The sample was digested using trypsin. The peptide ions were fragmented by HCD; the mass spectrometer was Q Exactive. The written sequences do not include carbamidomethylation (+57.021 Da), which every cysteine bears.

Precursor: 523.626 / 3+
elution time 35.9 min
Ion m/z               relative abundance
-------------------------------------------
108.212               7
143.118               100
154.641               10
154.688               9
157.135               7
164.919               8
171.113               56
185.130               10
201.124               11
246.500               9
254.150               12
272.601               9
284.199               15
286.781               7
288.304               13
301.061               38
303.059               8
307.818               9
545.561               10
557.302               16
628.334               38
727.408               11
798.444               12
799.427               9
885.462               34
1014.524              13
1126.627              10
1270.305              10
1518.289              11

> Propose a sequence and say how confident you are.
1. AVLASLESAVASSVHK	near certain

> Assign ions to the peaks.
y5 (557.30) | y6 +A (628.33) | y7 +V (727.41) | y8 +A (798.44) | y9 +S (885.46) | y10 +E (1014.52) | b2 +AV (171.11) | b3 +L (284.20) | a2 (143.12) | LA-28 internal (157.14) | LA internal (185.13) | SL internal (201.12)